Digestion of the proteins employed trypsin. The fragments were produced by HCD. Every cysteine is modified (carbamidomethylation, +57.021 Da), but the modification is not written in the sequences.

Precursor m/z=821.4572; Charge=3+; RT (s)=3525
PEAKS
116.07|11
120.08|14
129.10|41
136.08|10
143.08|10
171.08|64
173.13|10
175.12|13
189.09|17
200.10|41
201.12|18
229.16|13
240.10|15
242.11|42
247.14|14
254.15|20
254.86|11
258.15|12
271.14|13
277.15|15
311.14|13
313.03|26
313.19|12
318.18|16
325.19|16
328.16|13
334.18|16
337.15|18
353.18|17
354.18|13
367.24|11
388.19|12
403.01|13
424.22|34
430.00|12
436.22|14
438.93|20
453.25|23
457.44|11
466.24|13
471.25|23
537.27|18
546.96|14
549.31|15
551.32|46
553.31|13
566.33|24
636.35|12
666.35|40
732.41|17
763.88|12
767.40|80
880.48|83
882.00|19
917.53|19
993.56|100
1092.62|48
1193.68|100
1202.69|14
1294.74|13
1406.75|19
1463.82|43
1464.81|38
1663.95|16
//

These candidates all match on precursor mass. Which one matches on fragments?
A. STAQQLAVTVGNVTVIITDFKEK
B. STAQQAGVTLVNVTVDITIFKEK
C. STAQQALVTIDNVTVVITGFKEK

Chosen: A (STAQQLAVTVGNVTVIITDFKEK). Number of matched b and y ions: 14 for A, 6 for B and 5 for C.

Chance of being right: 0.99
Peak identities: 120.08 (imm. F), 129.10 (y1-H2O), 171.08 (b2-H2O), 173.13 (internal VT-CO), 189.09 (b2), 200.10 (internal AQ), 201.12 (internal VT), 242.11 (b3-H2O), 258.15 (y2-H2O), 271.14 (internal VGN), 313.19 (internal QLA), 328.16 (internal AQQ), 388.19 (b4), 551.32 (y4), 666.35 (y5), 732.41 (y13²⁺), 767.40 (y6), 880.48 (y7), 882.00 (y16²⁺), 917.53 (y17²⁺), 993.56 (y8), 1092.62 (y9), 1193.68 (y10), 1463.82 (y13), 1663.95 (y15)